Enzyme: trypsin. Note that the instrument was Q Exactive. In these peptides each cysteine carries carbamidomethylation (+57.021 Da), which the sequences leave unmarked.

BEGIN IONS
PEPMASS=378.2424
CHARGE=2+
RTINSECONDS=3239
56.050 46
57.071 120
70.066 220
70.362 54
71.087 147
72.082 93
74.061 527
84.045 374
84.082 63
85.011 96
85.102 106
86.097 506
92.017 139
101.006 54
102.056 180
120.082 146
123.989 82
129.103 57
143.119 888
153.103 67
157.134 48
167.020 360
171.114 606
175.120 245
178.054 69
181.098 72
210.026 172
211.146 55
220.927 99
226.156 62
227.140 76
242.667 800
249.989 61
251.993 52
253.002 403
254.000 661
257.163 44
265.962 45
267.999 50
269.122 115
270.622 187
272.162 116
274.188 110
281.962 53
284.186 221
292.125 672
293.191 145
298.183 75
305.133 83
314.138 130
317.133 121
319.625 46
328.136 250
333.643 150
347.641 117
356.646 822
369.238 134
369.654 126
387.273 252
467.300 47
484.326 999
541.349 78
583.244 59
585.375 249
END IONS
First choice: GLTPLVR
P(correct): 0.95
PTMs: none; Formula: C34H62N10O9; Precursor mass error: +0.2 ppm; Explained intensity: 48%; Bonds covered: 5 of 6; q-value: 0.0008
Peak assignments: 70.066 is Imm-P | 72.082 is Imm-V | 74.061 is Imm-T | 86.097 is Imm-L/I | 143.119 is a2 | 153.103 is b2-H2O | 171.114 is b2 | 175.120 is y1 | 211.146 is internal PL | 242.667 is y4++ | 257.163 is y2-NH3 | 272.162 is b3 | 274.188 is y2 | 284.186 is y5-H2O++ | 293.191 is y5++ | 369.238 is parent-H2O++ | 387.273 is y3 | 467.300 is y4-NH3 | 484.326 is y4 | 585.375 is y5